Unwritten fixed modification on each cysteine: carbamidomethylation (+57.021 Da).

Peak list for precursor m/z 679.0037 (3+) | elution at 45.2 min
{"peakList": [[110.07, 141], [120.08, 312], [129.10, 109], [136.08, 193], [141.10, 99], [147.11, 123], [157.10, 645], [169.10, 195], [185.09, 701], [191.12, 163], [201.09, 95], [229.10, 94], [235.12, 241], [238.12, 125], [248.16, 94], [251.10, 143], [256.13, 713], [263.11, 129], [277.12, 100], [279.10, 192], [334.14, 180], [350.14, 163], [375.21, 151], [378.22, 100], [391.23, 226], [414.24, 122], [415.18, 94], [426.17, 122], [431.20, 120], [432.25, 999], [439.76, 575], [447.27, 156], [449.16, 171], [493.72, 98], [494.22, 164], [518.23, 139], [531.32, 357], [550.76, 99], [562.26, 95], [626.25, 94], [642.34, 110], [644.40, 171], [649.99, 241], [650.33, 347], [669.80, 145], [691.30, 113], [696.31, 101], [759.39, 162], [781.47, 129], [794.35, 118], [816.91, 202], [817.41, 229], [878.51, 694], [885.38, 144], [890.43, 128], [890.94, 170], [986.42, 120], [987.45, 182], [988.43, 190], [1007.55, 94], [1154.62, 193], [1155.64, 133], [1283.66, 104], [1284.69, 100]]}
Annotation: y1 = 147.11, y2 = 248.16, y4 = 432.25, y5 = 531.32, y6 = 644.40, y7 = 781.47, y7^2+ = 391.23, y8 = 878.51, y8^2+ = 439.76, y9 = 1007.55, y10 = 1154.62, y11 = 1283.66, y11^2+ = 642.34, y13^2+ = 759.39, y14^2+ = 816.91, y15^2+ = 890.43, y17^3+ = 649.99, b2 = 185.09, b3 = 256.13, b5 = 518.23, b12^2+ = 696.31, y1-H2O = 129.10, y4-H2O = 414.24, b3-H2O = 238.12, a2 = 157.10, internal PA-CO = 141.10, internal PA = 169.10, internal AE = 201.09, internal PH = 235.12, internal DY-CO = 251.10, internal FD = 263.11, internal EF = 277.12, internal DY = 279.10, internal AFD = 334.14, internal DYA = 350.14, internal FDY = 426.17, internal PAFD = 431.20, internal PHIV = 447.27, immonium H = 110.07, immonium F = 120.08, immonium Y = 136.08, y17^3+ isotope = 650.33, y14^2+ isotope = 817.41, y15^2+ isotope = 890.94
Likeliest peptide: SPAFDYAEFEPHIVPSTK
Estimated confidence: 0.99
PTMs: none; Chemical formula: C95H135N21O29; Calculated monoisotopic mass: 2033.9735 Da; Precursor mass error: +7.8 ppm; Share of listed intensity explained: 80%; Cleavages seen: 15 of 17; Protein: Surfeit locus protein 2 (SURF2, Q15527); Location: 59-76; Taxon: Homo sapiens; Order not shown by the fragments: Y6-A7, P15-S16

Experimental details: Biological source: Homo sapiens. Frag. method: HCD.